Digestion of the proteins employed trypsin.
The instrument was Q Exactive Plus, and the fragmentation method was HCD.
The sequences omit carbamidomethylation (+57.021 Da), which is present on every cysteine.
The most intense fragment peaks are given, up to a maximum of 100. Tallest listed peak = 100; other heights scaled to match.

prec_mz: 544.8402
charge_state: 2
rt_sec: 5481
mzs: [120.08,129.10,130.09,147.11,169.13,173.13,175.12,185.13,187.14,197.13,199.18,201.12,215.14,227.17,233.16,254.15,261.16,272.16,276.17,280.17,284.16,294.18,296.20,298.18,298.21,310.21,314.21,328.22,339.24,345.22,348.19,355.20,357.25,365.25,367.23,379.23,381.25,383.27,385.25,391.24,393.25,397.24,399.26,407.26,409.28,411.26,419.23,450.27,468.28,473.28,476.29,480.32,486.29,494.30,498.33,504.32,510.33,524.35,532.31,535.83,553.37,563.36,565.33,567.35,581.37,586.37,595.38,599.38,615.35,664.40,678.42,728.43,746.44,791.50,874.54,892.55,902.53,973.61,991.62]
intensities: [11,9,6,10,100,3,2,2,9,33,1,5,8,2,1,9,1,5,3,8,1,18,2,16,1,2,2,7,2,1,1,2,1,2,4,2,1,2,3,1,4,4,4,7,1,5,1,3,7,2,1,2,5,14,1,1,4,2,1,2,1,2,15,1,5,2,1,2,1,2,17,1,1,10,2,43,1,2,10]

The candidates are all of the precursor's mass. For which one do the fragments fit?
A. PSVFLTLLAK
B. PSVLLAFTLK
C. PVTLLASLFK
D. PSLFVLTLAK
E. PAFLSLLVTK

C, peptide PVTLLASLFK.

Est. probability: 0.99
Peak assignments:
imm(F): 120.08
y1-H2O: 129.10
y1-NH3: 130.09
y1: 147.11
a2: 169.13
internal VT-CO: 173.13
internal LA: 185.13
internal TL-CO: 187.14
b2: 197.13
internal LL-CO: 199.18
internal VT: 201.12
internal TL: 215.14
internal LL: 227.17
internal LF-CO: 233.16
internal LAS-H2O: 254.15
internal LF: 261.16
internal LAS: 272.16
y2-H2O: 276.17
b3-H2O: 280.17
y2: 294.18
internal VTL-H2O: 296.20
b3: 298.18
internal LLA: 298.21
internal TLL-H2O: 310.21
internal VTL: 314.21
internal TLL: 328.22
internal SLF: 348.19
a4: 383.27
internal LLAS: 385.25
b4-H2O: 393.25
internal TLLA: 399.26
y3: 407.26
b4: 411.26
internal ASLF: 419.23
y4-H2O: 476.29
y4: 494.30
b5: 524.35
precursor-H2O^2+: 535.83
y5: 565.33
b6: 595.38
b7-H2O: 664.40
y6: 678.42
y7: 791.50
y8-H2O: 874.54
y8: 892.55
y9-H2O: 973.61
y9: 991.62